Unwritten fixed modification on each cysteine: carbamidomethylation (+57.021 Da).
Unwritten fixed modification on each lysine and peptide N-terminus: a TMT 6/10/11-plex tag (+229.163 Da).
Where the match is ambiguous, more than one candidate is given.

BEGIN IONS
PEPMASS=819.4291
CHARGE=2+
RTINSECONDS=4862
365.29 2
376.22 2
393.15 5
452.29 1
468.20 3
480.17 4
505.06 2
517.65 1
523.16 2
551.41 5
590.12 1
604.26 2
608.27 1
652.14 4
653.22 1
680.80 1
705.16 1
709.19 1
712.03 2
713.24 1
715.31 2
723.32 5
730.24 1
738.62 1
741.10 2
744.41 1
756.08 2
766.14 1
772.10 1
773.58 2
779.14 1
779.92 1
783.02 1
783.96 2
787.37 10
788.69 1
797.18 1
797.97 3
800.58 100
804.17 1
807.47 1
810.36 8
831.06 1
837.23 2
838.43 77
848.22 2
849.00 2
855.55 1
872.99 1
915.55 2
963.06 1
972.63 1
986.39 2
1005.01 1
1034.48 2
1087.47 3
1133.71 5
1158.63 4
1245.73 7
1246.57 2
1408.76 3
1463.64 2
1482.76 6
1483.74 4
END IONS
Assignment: YSATADPVVCVAR
Match confidence: high
Other candidates: none
Mods: only the fixed ones
Molecular formula: C68[13C]4H117N18[15N]O22S
Calculated mass: 1636.8446 Da
Error: -0.6 ppm
Explained intensity: 72%
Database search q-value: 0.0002
From protein: Dead deah box helicase (PAPYR_3135, A0ABQ8UQE9)
Location: 3108-3120
Observed mass: 1636.844 Da
Peak identities: 365.29 a1 | 393.15 b1 | 480.17 b2 | 505.06 y4 | 523.16 a3 | 551.41 b3 | 652.14 b4 | 653.22 b4+i | 723.32 b5 | 800.58 y7 | 838.43 b6 | 915.55 y8 | 1034.48 b8 | 1087.47 y10 | 1133.71 b9 | 1158.63 y11 | 1245.73 y12 | 1246.57 y12+i

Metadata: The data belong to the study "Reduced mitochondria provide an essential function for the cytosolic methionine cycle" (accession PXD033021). Organism of origin: Paratrimastix pyriformis. Sample details: material: cells; tmt channels: differential centrifugation subcellular fractions (LOPIT). Digestion enzyme: trypsin. Acquisition details: instrument Orbitrap Fusion, fragmentation CID. Fragment masses are of low resolution, good to about 0.5 m/z.